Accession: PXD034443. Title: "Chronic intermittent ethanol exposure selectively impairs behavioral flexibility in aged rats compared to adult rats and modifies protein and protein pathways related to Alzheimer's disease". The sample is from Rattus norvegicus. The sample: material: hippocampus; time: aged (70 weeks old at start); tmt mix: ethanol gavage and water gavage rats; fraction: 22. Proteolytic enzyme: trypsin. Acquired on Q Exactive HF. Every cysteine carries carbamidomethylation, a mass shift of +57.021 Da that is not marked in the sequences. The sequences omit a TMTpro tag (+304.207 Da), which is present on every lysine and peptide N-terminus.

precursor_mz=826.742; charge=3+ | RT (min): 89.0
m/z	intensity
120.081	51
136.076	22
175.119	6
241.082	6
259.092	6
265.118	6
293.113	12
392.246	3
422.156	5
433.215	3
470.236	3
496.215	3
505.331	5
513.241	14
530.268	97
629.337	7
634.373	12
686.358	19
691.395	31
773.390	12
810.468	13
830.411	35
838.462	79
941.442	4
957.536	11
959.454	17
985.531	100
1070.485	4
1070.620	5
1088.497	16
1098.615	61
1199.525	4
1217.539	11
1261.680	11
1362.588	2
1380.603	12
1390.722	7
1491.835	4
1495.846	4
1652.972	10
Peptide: SLEGFFIYEEEGSGVPGSNR
How sure: 99%
Elemental formula: C104[13C]7H165N25[15N]2O37 | Calculated mass: 2477.2035 Da | Matched intensity: 97% | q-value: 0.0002 | Source protein: Raftlin family member 2 (Rftn2, A0ABK0LKZ9) | Location: 311-330 | Organism: Rattus norvegicus | Order not fixed by the main ion series: G17-N19
Marked peaks:
| m/z | ion |
|---|---|
| 120.081 | imm. F |
| 136.076 | imm. Y |
| 175.119 | y1 |
| 241.082 | int. EE-18 |
| 259.092 | int. EE |
| 265.118 | int. YE-28 |
| 293.113 | int. YE |
| 392.246 | b1 |
| 422.156 | int. YEE |
| 433.215 | y4 |
| 505.331 | b2 |
| 513.241 | y5-17 |
| 530.268 | y5 |
| 629.337 | y6 |
| 634.373 | b3 |
| 686.358 | y7 |
| 691.395 | b4 |
| 773.390 | y8 |
| 810.468 | a5 |
| 830.411 | y9 |
| 838.462 | b5 |
| 941.442 | y10-18 |
| 957.536 | a6 |
| 959.454 | y10 |
| 985.531 | b6 |
| 1070.485 | y11-18 |
| 1070.620 | a7 |
| 1088.497 | y11 |
| 1098.615 | b7 |
| 1199.525 | y12-18 |
| 1217.539 | y12 |
| 1261.680 | b8 |
| 1362.588 | y13-18 |
| 1380.603 | y13 |
| 1390.722 | b9 |